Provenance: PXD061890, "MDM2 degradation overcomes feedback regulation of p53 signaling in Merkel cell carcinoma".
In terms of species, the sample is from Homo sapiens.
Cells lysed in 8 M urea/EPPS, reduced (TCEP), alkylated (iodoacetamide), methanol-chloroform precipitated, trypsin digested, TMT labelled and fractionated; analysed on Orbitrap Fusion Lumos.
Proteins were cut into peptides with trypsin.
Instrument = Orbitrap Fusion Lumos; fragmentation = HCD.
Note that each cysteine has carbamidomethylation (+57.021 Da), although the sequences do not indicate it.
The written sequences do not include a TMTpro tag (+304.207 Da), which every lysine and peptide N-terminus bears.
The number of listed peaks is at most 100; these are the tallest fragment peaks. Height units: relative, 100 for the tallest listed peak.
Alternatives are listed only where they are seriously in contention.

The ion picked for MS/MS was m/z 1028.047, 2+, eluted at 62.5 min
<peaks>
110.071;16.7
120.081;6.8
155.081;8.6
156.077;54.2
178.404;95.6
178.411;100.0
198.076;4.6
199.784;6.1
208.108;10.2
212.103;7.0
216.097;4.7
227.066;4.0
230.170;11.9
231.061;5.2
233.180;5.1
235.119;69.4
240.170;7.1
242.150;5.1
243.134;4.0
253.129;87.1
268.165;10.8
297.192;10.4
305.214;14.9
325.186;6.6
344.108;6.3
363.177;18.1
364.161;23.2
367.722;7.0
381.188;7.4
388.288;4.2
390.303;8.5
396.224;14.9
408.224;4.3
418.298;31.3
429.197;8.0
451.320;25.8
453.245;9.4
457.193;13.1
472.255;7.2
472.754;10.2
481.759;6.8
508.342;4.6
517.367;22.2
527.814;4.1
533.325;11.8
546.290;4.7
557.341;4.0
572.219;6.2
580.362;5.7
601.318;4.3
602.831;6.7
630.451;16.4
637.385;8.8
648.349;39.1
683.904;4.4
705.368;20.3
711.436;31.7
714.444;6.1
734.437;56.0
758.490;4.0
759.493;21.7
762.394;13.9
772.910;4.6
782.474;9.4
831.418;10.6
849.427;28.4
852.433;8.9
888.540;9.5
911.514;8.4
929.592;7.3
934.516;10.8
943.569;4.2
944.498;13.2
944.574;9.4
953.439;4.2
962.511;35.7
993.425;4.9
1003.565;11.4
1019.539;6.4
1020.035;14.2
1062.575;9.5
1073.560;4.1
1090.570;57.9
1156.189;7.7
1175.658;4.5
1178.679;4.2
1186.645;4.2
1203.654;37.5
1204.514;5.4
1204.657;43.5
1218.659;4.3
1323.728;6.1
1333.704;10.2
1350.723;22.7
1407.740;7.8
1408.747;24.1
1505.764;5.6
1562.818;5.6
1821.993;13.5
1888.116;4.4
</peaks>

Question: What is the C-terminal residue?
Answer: H, histidine.

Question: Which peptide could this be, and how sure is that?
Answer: LDDNSIQLFGPGIQPH
Posterior probability: 99%
Alternative assignments: n/a

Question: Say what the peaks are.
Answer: 253.129 y2; 235.119 y2-H2O; 1090.570 b7; 156.077 y1; 1204.657 b8 13C; 648.349 b3; 1203.654 b8; 962.511 b6; 418.298 b1; 849.427 b5; 364.161 y3-NH3; 1350.723 b9; 705.368 y7; 363.177 y3-H2O; 110.071 Imm-H; 396.224 int PGIQ; 305.214 tag ion; 1020.035 parent-NH3²⁺ 13C; 762.394 b4; 944.498 b6-H2O; 533.325 b2; 268.165 int PGI; 934.516 a6; 831.418 b5-H2O; 1333.704 b9-NH3; 1062.575 a7; 852.433 y8; 390.303 a1; 1407.740 b10; 381.188 y3; 212.103 int GPG; 120.081 Imm-F; 325.186 int GPGI; 1019.539 parent-NH3²⁺; 1175.658 a8

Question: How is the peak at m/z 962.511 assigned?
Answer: The signal at m/z 962.511 is annotated b6: the first 6 residues (LDDNSI), charge 1+.